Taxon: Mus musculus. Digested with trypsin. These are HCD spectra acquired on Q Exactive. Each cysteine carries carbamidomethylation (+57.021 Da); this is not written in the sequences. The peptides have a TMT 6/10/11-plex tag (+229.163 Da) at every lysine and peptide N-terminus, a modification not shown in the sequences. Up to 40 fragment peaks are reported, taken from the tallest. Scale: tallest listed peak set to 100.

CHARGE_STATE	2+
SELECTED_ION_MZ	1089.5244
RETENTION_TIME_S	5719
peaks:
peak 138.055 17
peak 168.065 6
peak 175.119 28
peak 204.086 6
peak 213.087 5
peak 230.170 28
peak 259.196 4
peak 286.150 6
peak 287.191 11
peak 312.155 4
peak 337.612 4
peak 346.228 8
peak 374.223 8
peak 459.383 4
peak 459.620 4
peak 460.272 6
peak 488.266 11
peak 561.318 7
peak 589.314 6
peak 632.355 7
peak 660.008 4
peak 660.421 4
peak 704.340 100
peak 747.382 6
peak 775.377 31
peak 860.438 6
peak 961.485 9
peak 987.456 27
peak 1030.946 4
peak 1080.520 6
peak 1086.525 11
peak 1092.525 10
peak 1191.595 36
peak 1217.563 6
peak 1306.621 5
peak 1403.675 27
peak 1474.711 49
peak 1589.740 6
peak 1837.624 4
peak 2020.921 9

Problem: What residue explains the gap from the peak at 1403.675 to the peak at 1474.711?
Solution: It works out to 71.036, which fits alanine (A) (residue mass 71.037).

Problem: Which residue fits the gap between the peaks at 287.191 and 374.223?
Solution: A difference of 87.032 is observed; it matches serine (S), residue mass 87.032.

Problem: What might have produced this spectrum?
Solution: GSNTDAPDVMTGNCLLQR
Confidence: confident

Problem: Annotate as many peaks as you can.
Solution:
175.119,y(1)
213.087,internal PD
230.170,tag ion
259.196,a(1)
286.150,y(2)-17
287.191,b(1)
312.155,internal PDV
346.228,a(2)
374.223,b(2)
460.272,a(3)
488.266,b(3)
561.318,a(4)
589.314,b(4)
704.340,b(5)
747.382,a(6)
775.377,b(6)
860.438,y(7)
961.485,y(8)
987.456,b(8)
1080.520,parent-18^2+
1086.525,b(9)
1092.525,y(9)
1191.595,y(10)
1217.563,b(10)
1306.621,y(11)
1403.675,y(12)
1474.711,y(13)
1589.740,y(14)